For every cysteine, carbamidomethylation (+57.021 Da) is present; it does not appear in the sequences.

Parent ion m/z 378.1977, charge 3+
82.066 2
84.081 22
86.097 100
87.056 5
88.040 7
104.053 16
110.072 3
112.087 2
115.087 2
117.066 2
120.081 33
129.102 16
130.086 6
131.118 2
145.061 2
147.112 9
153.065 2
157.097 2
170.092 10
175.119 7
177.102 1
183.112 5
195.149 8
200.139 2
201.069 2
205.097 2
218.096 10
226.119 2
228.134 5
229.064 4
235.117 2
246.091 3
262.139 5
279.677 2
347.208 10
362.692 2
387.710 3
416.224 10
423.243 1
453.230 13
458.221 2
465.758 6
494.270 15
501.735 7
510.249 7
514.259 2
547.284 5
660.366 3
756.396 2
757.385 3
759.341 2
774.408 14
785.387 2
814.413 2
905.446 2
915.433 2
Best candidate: LNMNLREDK
Confidence: near certain, 99%
PTMs: none; Molecular formula: C46H81N15O16S; Calculated mass: 1131.5706 Da; Error: +0.6 ppm; Bond coverage: 7 of 8; Protein's organism: Caulobacter vibrioides
Annotation: y_1 at 147.112 | y_2 at 262.139 | y_4 at 547.284 | y_5 at 660.366 | y_6 at 774.408 | y_6^2 at 387.710 | y_7 at 905.446 | y_7^2 at 453.230 | y_8^2 at 510.249 | b_2 at 228.134 | y_1-18 at 129.102 | y_1-17 at 130.086 | y_6-18 at 756.396 | y_6-17 at 757.385 | y_8-17^2 at 501.735 | a_2 at 200.139 | internal NM-28 at 218.096 | internal NM at 246.091 | internal LRED at 514.259 | imm(K-17) at 84.081 | imm(L/I) at 86.097 | imm(N) at 87.056 | imm(D) at 88.040 | imm(M) at 104.053 | imm(R-17) at 112.087

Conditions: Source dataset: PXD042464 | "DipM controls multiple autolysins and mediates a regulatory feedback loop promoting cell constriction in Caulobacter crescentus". Biological source: Caulobacter vibrioides. Sample conditions: strain: NA1000 derivative; material: cells; extract: anti-FLAG co-immunoprecipitation after formaldehyde crosslinking. Digestion enzyme: trypsin. Instrument used: Q Exactive Plus. Fragmentation used: HCD.